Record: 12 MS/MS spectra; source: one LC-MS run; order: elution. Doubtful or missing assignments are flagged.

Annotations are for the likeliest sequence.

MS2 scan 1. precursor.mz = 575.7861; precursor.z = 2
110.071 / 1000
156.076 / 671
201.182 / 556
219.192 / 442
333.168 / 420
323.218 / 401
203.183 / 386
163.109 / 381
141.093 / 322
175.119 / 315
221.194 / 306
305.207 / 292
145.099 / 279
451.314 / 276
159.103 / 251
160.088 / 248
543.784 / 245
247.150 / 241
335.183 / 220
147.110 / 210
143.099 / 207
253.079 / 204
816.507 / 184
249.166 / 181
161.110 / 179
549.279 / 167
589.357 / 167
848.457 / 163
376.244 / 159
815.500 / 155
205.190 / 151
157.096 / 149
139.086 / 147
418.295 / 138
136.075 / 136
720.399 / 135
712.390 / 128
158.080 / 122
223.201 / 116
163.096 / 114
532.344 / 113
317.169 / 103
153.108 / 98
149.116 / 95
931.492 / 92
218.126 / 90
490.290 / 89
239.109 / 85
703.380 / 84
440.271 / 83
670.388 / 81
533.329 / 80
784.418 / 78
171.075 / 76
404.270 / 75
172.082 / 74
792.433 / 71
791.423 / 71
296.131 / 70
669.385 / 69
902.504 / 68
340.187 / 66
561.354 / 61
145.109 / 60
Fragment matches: 110.071 -> imm. H, 156.076 -> y1+, 543.784 -> p-CH4SO++, 589.357 -> b4+, 848.457 -> b7+, 376.244 -> b1+, 720.399 -> b5+, 931.492 -> b8-CH4SO+, 490.290 -> b3+, 792.433 -> b6+ M+1, 791.423 -> b6+, 296.131 -> y3-CH4SO+
Top hit: [iTRAQ8plex]-AGGVMAGM[Oxidation]H (prob. 0.85)
Mass error: -0.1 ppm
From protein: Putative aminopeptidase W07G4.4 (C7M84_016655, A0A3R7M2D5)
Protein positions: 186-194
Observed mass: 1149.558 Da
Cleavage: one end was not made by the enzyme
Order not fixed by the main ion series: none

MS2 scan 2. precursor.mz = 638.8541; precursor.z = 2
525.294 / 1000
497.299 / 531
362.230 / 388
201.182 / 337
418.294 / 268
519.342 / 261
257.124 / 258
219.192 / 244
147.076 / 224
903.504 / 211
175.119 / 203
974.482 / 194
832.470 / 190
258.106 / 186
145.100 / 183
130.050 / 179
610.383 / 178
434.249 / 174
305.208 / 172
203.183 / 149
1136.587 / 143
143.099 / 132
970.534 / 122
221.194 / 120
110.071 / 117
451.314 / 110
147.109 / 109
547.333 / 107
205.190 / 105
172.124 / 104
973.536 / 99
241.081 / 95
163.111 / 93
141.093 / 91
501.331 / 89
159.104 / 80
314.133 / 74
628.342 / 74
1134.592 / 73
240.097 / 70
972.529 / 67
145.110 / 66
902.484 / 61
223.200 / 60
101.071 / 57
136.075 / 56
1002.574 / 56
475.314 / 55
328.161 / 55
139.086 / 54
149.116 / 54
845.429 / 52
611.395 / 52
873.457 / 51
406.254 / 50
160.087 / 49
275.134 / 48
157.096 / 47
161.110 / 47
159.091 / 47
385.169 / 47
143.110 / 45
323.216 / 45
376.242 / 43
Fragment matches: 418.294 -> b1+, 519.342 -> b2+, 257.124 -> y2-H2O+, 147.076 -> y1+, 903.504 -> b6+, 832.470 -> b5+, 258.106 -> y2-NH3+, 130.050 -> y1-NH3+, 501.331 -> b2-H2O+, 101.071 -> imm. Q, 1002.574 -> b7+, 275.134 -> y2+
Top hit: [iTRAQ8plex]-ITPTDAVQQ (prob. 0.99)
Mass error: -3.2 ppm
From protein: Pacifastin light chain (C7M84_012148, A0A423SZH0)
Protein positions: 833-841
Observed mass: 1275.694 Da
Cleavage: one end was not made by the enzyme
Order not fixed by the main ion series: P3-D5

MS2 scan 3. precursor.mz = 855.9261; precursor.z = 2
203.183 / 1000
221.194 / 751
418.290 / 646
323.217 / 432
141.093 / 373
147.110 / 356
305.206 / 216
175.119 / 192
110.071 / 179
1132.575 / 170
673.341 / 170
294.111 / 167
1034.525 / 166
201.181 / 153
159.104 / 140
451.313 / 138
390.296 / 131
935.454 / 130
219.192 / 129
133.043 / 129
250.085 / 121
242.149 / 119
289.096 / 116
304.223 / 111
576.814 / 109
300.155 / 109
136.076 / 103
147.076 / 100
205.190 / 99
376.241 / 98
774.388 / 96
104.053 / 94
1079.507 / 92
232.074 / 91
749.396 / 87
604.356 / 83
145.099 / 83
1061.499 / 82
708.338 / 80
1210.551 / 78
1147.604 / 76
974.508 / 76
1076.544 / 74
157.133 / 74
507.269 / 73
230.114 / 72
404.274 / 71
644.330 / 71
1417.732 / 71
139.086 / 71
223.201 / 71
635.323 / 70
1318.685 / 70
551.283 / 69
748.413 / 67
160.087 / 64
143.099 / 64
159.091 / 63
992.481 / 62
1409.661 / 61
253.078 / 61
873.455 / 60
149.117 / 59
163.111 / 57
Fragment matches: 294.111 -> y2+, 1034.525 -> b7+, 935.454 -> b6+, 147.076 -> y1+, 104.053 -> imm. M, 749.396 -> b4+, 1147.604 -> b8+, 230.114 -> y2-CH4SO+, 1417.732 -> b11+
Top hit: [iTRAQ8plex]-SLEDEGVLQAAM[Oxidation]Q (prob. 0.60)
Observed mass: 1709.838 Da

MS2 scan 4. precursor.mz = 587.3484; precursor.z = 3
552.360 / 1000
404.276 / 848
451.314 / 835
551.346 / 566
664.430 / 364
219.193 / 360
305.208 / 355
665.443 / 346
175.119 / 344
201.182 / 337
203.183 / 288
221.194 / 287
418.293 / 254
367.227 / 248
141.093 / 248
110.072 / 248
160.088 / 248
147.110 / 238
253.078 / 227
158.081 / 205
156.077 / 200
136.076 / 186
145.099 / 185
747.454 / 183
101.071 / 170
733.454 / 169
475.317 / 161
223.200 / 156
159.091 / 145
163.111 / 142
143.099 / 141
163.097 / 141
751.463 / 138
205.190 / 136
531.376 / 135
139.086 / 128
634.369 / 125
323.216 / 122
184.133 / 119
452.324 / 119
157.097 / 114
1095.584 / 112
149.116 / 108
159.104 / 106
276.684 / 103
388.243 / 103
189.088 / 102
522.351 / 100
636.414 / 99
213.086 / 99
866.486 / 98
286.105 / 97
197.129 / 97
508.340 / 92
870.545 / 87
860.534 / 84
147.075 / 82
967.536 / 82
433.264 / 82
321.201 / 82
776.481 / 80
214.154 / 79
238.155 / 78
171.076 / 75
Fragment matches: 552.360 -> y2+, 404.276 -> b1+, 451.314 -> y1+, 551.346 -> b2+, 664.430 -> b3+, 305.208 -> cleaved tag, 665.443 -> y3+, 101.071 -> imm. Q, 733.454 -> b4-H2O+, 751.463 -> b4+, 1095.584 -> b7+, 276.684 -> y2++, 388.243 -> y4-H2O++, 866.486 -> b5+, 967.536 -> b6+, 776.481 -> y4-NH3+
Top hit: [iTRAQ8plex]-VFLSN[Deamidated]TQITK[iTRAQ8plex] (prob. 0.98)
Mass error: -6.1 ppm
From protein: Putative chondroadherin-like protein (C7M84_004348, A0A423TKQ5)
Protein positions: 194-203
Observed mass: 1759.023 Da
Order not fixed by the main ion series: none

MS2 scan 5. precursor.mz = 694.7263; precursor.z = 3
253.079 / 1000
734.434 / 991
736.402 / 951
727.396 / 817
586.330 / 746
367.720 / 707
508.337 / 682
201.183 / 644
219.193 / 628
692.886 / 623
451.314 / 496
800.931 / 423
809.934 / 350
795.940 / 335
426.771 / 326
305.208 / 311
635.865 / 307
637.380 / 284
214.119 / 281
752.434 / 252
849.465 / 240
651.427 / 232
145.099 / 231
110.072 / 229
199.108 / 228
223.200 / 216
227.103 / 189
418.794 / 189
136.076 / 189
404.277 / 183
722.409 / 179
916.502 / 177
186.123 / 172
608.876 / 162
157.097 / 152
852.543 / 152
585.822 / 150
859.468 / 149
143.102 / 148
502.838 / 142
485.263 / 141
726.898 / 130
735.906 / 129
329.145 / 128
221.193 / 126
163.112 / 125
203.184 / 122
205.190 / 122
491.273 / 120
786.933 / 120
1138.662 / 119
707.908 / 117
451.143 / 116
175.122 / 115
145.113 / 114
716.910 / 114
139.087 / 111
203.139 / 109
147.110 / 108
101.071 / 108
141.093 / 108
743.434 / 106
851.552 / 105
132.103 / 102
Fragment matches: 752.434 -> b9++, 418.794 -> b2++, 404.277 -> b1+, 608.876 -> b6++, 502.838 -> b4++, 707.908 -> b8-H2O++, 716.910 -> b8++, 203.139 -> y2+, 101.071 -> imm. Q, 743.434 -> b9-H2O++, 132.103 -> y1+
Top hit: [iTRAQ8plex]-VK[iTRAQ8plex]PAPDESAFTQAL (prob. 0.90)
Mass error: -2.3 ppm
Observed mass: 2081.157 Da
Cleavage: one end was not made by the enzyme
Order not fixed by the main ion series: P3-A4, P5-D6, E7-S8, F10-Q12

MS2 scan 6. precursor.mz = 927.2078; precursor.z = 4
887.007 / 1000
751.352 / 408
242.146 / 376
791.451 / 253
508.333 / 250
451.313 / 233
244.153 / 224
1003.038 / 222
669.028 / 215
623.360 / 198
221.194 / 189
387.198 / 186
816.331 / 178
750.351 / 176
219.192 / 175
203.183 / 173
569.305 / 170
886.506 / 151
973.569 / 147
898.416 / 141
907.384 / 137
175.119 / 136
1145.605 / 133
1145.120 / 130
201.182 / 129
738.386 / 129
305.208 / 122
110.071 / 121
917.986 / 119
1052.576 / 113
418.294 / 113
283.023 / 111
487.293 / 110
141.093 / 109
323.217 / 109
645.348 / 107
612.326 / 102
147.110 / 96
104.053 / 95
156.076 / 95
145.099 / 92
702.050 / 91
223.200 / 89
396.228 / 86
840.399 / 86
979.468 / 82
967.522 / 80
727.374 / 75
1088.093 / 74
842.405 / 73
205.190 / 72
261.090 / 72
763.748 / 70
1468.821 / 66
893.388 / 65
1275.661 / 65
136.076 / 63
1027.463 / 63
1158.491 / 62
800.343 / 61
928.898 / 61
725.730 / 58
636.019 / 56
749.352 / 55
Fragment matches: 508.333 -> y2+, 451.313 -> y1+, 1003.038 -> b16++, 669.028 -> b16+++, 973.569 -> b6+, 1145.120 -> b19++, 110.071 -> imm. H, 917.986 -> b14++, 1052.576 -> b17++, 487.293 -> b6++, 645.348 -> b15+++, 612.326 -> b14+++, 104.053 -> imm. M, 702.050 -> b17+++, 967.522 -> b15++, 1088.093 -> b18++, 763.748 -> b19+++, 725.730 -> b18+++
Top hit: [iTRAQ8plex]-RGNVLEPQGIVHDDVAVANMEMEC[Carbamidomethyl]DNGK[iTRAQ8plex] (prob. 0.85)
Mass error: -4.0 ppm
From protein: Uncharacterized protein (C7M84_007383, A0A3R7QPS5)
Protein positions: 320-347
Observed mass: 3704.802 Da
Cleavage: one end was not made by the enzyme
Order not fixed by the main ion series: R1-E6, P7-D14, M20-N26

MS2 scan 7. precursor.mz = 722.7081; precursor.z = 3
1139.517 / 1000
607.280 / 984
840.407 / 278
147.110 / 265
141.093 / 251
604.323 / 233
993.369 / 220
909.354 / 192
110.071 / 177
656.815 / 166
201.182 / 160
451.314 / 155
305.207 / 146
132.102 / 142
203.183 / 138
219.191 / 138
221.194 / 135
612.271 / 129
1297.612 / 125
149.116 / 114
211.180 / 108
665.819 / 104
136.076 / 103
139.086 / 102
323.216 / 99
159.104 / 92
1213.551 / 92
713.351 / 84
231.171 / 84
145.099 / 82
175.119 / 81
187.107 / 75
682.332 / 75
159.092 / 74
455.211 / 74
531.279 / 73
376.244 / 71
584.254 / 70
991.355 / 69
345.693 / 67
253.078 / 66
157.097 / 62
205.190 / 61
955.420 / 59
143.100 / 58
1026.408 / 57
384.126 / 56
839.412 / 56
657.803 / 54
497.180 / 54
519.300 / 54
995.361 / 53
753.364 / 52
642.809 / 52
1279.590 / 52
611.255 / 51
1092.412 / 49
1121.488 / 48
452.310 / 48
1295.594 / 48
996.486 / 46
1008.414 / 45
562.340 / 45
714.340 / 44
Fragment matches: 175.119 -> y1+, 531.279 -> b6++, 345.693 -> b3++
Top hit: [iTRAQ8plex]-RNDELEMTEVEQIVR via the M+1 peak (prob. 0.25)
Observed mass: 2165.102 Da (M+1 peak)

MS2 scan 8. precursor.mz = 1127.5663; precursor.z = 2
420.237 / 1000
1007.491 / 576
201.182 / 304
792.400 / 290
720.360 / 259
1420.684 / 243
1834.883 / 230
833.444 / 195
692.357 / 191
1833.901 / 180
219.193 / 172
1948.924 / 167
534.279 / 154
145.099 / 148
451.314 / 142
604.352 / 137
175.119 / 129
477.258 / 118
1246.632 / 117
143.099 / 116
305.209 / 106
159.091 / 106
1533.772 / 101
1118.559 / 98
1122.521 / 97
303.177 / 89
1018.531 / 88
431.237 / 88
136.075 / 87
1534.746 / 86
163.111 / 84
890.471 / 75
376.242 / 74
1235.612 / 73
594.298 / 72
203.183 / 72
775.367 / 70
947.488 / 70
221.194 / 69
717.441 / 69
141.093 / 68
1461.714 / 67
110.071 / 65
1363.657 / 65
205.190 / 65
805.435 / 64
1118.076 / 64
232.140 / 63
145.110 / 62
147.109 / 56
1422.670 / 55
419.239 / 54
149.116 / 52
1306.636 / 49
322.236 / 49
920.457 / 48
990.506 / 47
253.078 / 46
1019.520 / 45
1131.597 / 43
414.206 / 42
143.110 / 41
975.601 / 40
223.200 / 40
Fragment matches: 420.237 -> b1+, 1007.491 -> y9+, 792.400 -> y7+, 720.360 -> b4+, 1420.684 -> y14+, 833.444 -> b5+, 1833.901 -> y18+, 534.279 -> b3+, 175.119 -> y1+, 477.258 -> b2+, 1246.632 -> b10+, 159.091 -> imm. W, 1533.772 -> y15+, 1118.559 -> p-NH3++, 1122.521 -> y10+, 303.177 -> y3+, 1018.531 -> b8+, 431.237 -> y4+, 136.075 -> imm. Y, 890.471 -> b6+, 1235.612 -> y11+, 594.298 -> y5+, 775.367 -> y7-NH3+, 947.488 -> b7+, 1461.714 -> b12+, 1363.657 -> y13+, 1118.076 -> p-H2O++, 232.140 -> y2+, 1306.636 -> y12+, 920.457 -> y8+, 1131.597 -> b9+, 414.206 -> y4-NH3+
Top hit: [iTRAQ8plex]-N[Deamidated]GGWLGGALDSQPTYQAGR via the M+1 peak (prob. 0.90)
From protein: Integrin alpha 4 (C7M84_016825, A0A3R7SKY0)
Protein positions: 123-141
Observed mass: 2253.118 Da (M+1 peak)
Order not fixed by the main ion series: P13-T14

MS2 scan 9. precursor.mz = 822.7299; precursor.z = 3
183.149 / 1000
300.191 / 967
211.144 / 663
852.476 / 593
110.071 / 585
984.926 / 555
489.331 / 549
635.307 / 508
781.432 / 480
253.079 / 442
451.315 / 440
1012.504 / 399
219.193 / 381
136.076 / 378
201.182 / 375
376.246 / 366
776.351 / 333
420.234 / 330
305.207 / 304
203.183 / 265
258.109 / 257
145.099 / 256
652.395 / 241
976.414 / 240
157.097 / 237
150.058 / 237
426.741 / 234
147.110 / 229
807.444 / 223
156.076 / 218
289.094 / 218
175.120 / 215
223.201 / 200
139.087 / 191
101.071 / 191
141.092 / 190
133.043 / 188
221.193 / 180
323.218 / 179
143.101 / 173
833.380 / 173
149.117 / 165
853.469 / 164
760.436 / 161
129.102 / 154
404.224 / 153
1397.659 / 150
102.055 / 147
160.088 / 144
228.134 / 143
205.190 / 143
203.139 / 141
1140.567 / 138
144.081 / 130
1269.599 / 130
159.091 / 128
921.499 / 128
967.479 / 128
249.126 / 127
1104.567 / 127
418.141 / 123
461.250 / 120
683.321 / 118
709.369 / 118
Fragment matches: 300.191 -> y3+, 110.071 -> imm. H, 984.926 -> b15++, 1012.504 -> y10-H2O+, 776.351 -> b11++, 420.234 -> b1+, 976.414 -> b15-NH3++, 133.043 -> imm. C(cam), 833.380 -> b12++, 203.139 -> y2+, 1104.567 -> b7+, 683.321 -> b9++
Top hit: [iTRAQ8plex]-DFVDSVHC[Carbamidomethyl]TADNTSDVVPIA (prob. 0.75)
Observed mass: 2465.168 Da

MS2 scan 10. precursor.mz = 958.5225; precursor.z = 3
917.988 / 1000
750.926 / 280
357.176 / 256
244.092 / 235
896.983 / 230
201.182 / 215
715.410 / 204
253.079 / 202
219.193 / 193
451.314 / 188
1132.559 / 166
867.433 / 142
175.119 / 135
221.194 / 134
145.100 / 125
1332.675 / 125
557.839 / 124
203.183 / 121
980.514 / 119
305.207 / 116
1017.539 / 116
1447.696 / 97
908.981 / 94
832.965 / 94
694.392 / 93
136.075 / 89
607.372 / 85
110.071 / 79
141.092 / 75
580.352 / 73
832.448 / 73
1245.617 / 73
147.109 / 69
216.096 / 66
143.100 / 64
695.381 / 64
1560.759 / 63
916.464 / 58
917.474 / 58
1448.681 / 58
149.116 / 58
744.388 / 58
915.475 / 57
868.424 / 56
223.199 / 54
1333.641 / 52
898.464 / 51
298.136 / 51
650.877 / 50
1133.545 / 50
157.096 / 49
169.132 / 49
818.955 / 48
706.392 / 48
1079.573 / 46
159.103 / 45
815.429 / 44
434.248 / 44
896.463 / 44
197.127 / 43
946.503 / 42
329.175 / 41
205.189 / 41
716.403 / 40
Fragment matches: 750.926 -> b8++, 896.983 -> b10++, 715.410 -> b7++, 451.314 -> y1+, 867.433 -> y5+, 557.839 -> b4++, 980.514 -> y6+, 136.075 -> imm. Y, 607.372 -> b5++, 580.352 -> y2+, 832.448 -> b9++, 695.381 -> y3+, 650.877 -> b6++, 706.392 -> b7-H2O++, 1079.573 -> y7+, 946.503 -> b11++
Top hit: [iTRAQ8plex]-K[iTRAQ8plex]FTEVSEAYEVLGDDEK[iTRAQ8plex] via the M+2 peak (prob. 0.99)
From protein: DnaJ homolog l(2)tid, mitochondrial (C7M84_010868, A0A3R7SQJ9)
Protein positions: 120-136
Observed mass: 2872.546 Da (M+2 peak)
Order not fixed by the main ion series: K1-E4, G13-D14

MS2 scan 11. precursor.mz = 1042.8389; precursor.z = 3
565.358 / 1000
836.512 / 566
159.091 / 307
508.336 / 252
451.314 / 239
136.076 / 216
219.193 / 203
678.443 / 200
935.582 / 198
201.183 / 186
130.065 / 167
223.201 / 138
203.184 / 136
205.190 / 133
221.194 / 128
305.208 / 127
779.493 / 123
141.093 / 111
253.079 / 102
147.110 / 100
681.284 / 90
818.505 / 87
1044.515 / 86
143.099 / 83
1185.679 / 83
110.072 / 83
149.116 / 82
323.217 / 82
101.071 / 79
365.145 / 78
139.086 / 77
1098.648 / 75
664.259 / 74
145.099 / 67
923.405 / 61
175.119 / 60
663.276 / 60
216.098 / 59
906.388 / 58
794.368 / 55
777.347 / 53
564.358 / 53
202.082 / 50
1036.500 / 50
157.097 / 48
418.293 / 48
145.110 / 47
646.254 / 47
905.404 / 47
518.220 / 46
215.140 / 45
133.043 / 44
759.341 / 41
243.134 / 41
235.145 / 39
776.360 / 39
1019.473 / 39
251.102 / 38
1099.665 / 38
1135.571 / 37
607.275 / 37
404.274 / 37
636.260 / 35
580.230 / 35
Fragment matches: 565.358 -> y3+, 836.512 -> y6+, 159.091 -> imm. W, 508.336 -> y2+, 451.314 -> y1+, 136.076 -> imm. Y, 678.443 -> y4+, 935.582 -> y7+, 779.493 -> y5+, 681.284 -> b6+, 818.505 -> y6-H2O+, 1185.679 -> y9+, 101.071 -> imm. Q, 365.145 -> SNY internal, 1098.648 -> y8+, 664.259 -> b6-NH3+, 923.405 -> b8+, 663.276 -> b6-H2O+, 216.098 -> SQ internal, 906.388 -> b8-NH3+, 794.368 -> b7+, 777.347 -> b7-NH3+, 202.082 -> SN internal, 1036.500 -> b9+, 157.097 -> VG internal, 905.404 -> b8-H2O+, 518.220 -> b5+, 215.140 -> TI internal, 133.043 -> imm. C(cam), 243.134 -> IE internal, 776.360 -> b7-H2O+, 1019.473 -> b9-NH3+, 251.102 -> SY internal, 1135.571 -> b10+
Top hit: TSQSNYIEIVSNDSGC[Carbamidomethyl]WSYVGTIGGK[iTRAQ8plex] (prob. 0.99)
Mass error: +1.0 ppm
Observed mass: 3125.495 Da
Order not fixed by the main ion series: T1-N5, S11-W17

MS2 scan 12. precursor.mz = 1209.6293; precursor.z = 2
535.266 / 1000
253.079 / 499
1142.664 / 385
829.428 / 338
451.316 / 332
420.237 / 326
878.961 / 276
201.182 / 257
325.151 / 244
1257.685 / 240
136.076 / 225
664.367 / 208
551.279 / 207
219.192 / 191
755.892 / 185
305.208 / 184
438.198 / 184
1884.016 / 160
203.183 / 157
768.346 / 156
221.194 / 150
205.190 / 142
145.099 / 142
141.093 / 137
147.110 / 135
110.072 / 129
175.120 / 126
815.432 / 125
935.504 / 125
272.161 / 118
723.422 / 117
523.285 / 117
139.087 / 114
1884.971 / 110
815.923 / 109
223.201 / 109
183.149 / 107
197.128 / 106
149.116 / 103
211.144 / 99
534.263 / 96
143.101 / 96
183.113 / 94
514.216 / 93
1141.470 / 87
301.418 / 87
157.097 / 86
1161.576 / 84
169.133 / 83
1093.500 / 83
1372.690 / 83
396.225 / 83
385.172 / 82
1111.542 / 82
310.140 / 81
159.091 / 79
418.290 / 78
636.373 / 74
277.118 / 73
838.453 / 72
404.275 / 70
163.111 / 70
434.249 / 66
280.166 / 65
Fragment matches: 535.266 -> b2+, 1142.664 -> y12+, 420.237 -> b1+, 1257.685 -> y13+, 1884.016 -> y19+, 175.120 -> y1+, 1161.576 -> b8+, 1372.690 -> y14+
Top hit: [iTRAQ8plex]-DDPGPLFN[Deamidated]N[Deamidated]GAGIAALLETAR (prob. 0.80)
Observed mass: 2417.244 Da

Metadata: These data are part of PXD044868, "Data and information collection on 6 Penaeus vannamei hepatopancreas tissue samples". This sample is of Penaeus vannamei origin. The sample: material: hepatopancreas; treatment: white spot syndrome virus infection; time: 12 h post infection. Protease for the digest: trypsin. Mass spectrometer: Q Exactive HF.